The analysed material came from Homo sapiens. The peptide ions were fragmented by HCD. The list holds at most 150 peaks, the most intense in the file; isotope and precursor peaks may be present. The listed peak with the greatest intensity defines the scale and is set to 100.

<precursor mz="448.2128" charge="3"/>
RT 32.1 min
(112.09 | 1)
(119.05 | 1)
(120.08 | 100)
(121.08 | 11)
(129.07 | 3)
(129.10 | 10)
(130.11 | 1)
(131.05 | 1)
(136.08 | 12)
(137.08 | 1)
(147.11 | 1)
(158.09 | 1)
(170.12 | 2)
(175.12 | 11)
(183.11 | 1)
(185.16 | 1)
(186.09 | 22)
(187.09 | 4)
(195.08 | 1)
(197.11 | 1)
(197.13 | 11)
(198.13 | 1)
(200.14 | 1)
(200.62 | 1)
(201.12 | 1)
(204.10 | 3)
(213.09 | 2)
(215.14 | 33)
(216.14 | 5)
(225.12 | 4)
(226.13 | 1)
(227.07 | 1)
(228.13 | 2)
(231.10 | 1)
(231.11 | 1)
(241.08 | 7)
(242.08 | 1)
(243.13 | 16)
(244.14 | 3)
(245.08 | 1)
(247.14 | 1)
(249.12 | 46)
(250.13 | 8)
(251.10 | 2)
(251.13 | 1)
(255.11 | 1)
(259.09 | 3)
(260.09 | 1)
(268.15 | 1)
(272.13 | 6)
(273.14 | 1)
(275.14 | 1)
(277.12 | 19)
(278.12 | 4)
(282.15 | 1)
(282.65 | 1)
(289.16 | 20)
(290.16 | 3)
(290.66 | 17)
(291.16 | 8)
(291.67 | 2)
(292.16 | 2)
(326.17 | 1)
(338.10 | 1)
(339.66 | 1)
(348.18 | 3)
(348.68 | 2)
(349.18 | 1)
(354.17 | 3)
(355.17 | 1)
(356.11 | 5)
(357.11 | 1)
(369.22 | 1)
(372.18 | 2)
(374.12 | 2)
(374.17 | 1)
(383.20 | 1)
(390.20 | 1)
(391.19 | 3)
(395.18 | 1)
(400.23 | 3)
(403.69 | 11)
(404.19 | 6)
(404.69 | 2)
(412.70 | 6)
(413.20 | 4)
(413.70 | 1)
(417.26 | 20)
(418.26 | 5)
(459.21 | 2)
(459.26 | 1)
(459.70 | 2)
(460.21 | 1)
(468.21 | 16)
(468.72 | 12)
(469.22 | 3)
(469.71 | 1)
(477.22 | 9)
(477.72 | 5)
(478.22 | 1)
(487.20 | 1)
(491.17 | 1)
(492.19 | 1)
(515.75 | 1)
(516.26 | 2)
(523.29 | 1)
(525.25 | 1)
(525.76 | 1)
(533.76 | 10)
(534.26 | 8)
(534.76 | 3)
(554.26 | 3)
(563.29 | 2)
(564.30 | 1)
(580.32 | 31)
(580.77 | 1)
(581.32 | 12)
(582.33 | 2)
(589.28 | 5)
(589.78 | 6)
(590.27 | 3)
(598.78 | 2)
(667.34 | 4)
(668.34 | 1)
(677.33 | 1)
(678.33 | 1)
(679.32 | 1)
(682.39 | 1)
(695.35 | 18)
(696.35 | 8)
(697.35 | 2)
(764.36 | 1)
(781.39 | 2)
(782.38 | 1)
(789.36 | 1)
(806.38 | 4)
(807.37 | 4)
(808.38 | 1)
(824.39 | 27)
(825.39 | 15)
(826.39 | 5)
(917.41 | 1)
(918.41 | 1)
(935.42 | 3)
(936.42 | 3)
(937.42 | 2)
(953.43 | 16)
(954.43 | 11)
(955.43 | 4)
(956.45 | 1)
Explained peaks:
m/z 175.12: y1
m/z 289.16: y2
m/z 417.26: y3
m/z 580.32: y4
m/z 290.66: y4^2+
m/z 695.35: y5
m/z 348.18: y5^2+
m/z 824.39: y6
m/z 412.70: y6^2+
m/z 953.43: y7
m/z 477.22: y7^2+
m/z 533.76: y8^2+
m/z 277.12: b2
m/z 390.20: b3
m/z 158.09: y1-NH3
m/z 272.13: y2-NH3
m/z 400.23: y3-NH3
m/z 200.62: y3-NH3^2+
m/z 563.29: y4-NH3
m/z 282.15: y4-NH3^2+
m/z 677.33: y5-H2O
m/z 678.33: y5-NH3
m/z 339.66: y5-NH3^2+
m/z 806.38: y6-H2O
m/z 403.69: y6-H2O^2+
m/z 935.42: y7-H2O
m/z 468.21: y7-H2O^2+
m/z 525.25: y8-NH3^2+
m/z 589.28: y9-H2O^2+
m/z 249.12: a2
m/z 215.14: internal EI-CO
m/z 225.12: internal EI-H2O
m/z 227.07: internal ED-H2O
m/z 231.10: internal EE-CO
m/z 241.08: internal EE-H2O
m/z 243.13: internal EI
m/z 245.08: internal ED
m/z 259.09: internal EE
m/z 292.16: internal YK
m/z 354.17: internal EIE-H2O
m/z 356.11: internal EED-H2O
m/z 372.18: internal EIE
m/z 374.12: internal EED
m/z 487.20: internal IEED
m/z 112.09: immonium R-NH3
m/z 120.08: immonium F
m/z 136.08: immonium Y
m/z 121.08: immonium F M+1
m/z 137.08: immonium Y M+1
m/z 216.14: internal EI-CO M+1
m/z 226.13: internal EI-H2O M+1
m/z 242.08: internal EE-H2O M+1
m/z 244.14: internal EI M+1
m/z 250.13: a2 M+1
m/z 251.13: a2 M+2
m/z 260.09: internal EE M+1
m/z 273.14: y2-NH3 M+1
m/z 278.12: b2 M+1
m/z 282.65: y4-NH3^2+ M+1
m/z 290.16: y2 M+1
m/z 291.16: y4^2+ M+1
m/z 291.67: y4^2+ M+2
m/z 348.68: y5^2+ M+1
m/z 349.18: y5^2+ M+2
m/z 355.17: internal EIE-H2O M+1
m/z 357.11: internal EED-H2O M+1
m/z 404.19: y6-H2O^2+ M+1
m/z 404.69: y6-H2O^2+ M+2
m/z 413.20: y6^2+ M+1
m/z 413.70: y6^2+ M+2
m/z 418.26: y3 M+1
m/z 468.72: y7-H2O^2+ M+1
m/z 469.22: y7-H2O^2+ M+2
m/z 469.71: y7-H2O^2+ M+3
m/z 477.72: y7^2+ M+1
m/z 478.22: y7^2+ M+2
m/z 525.76: y8-NH3^2+ M+1
m/z 534.26: y8^2+ M+1
m/z 534.76: y8^2+ M+2
m/z 564.30: y4-NH3 M+1
m/z 581.32: y4 M+1
m/z 582.33: y4 M+2
m/z 589.78: y9-H2O^2+ M+1
m/z 590.27: y9-H2O^2+ M+2
m/z 679.32: y5-NH3 M+1
m/z 696.35: y5 M+1
m/z 697.35: y5 M+2
m/z 807.37: y6-H2O M+1
m/z 808.38: y6-H2O M+2
m/z 825.39: y6 M+1
m/z 826.39: y6 M+2
m/z 954.43: y7 M+1
m/z 955.43: y7 M+2
Proposed peptide: FEIEEDYKNR
Reliability: confident
Mods: none | Monoisotopic mass: 1341.6201 Da | Explained intensity: 86% | Backbone bonds with an ion: 8 of 9 | Taxon: Homo sapiens | Observed mass: 1341.617 Da | Order not shown by the fragments: F1-E2